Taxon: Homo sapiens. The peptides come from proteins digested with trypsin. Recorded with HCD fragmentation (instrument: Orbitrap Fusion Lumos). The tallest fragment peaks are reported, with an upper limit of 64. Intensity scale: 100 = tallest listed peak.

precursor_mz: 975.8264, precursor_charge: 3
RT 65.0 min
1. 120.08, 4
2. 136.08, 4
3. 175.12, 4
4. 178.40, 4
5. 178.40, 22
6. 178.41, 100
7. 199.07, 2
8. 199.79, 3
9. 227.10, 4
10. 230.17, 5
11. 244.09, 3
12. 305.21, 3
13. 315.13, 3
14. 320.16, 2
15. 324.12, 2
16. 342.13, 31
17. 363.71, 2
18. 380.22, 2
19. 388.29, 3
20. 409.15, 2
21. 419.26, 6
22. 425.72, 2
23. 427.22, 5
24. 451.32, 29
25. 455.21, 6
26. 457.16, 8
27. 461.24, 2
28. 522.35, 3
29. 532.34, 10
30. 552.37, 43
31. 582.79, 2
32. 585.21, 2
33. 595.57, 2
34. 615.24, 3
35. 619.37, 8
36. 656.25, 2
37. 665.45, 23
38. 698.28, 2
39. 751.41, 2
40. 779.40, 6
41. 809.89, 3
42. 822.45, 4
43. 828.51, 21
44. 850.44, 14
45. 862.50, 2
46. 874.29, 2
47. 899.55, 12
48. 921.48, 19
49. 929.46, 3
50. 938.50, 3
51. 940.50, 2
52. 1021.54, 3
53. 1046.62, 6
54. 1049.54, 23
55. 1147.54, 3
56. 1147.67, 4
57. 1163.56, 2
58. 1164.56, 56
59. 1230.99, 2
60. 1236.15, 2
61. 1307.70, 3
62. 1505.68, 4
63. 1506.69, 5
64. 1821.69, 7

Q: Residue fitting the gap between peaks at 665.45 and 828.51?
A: The difference is 163.06, which corresponds to tyrosine (Y), residue mass 163.06.

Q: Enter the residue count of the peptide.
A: It has 20 residues.

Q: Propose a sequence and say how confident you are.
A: [TMTpro]-NISC[Carbamidomethyl]AAQDPEDLC[Carbamidomethyl]TFAYITK[TMTpro]
Match probability: 0.99
Alternatives: none

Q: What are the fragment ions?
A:
451.32	y1 +K[TMTpro]
552.37	y2 +T
665.45	y3 +I
828.51	y4 +Y
899.55	y5 +A
1046.62	y6 +F
1147.67	y7 +T
1307.70	y8 +C[Carbamidomethyl]
419.26	b1 +[TMTpro]-N
532.34	b2 +I
619.37	b3 +S
779.40	b4 +C[Carbamidomethyl]
850.44	b5 +A
921.48	b6 +A
1049.54	b7 +Q
1164.56	b8 +D
1505.68	b11 +PED
1147.54	b8-NH3
751.41	a4
822.45	a5
1021.54	a7
227.10	PE internal
244.09	QD internal
315.13	AQD internal
320.16	TFA internal
324.12	DPE-H2O internal
342.13	DPE internal
409.15	C[Carbamidomethyl]TF internal
455.21	PEDL internal
457.16	DPED internal
615.24	PEDLC[Carbamidomethyl] internal
120.08	immonium F
136.08	immonium Y
305.21	tag ion
1506.69	b11 isotope

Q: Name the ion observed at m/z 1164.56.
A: The peak at m/z 1164.56 is assigned to b8, which represents the first 8 residues (NISCAAQD), charge 1+.

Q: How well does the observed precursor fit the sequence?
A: theoretical_mz=975.8255; error=+1.0 ppm.

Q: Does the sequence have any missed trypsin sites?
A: No missed cleavages.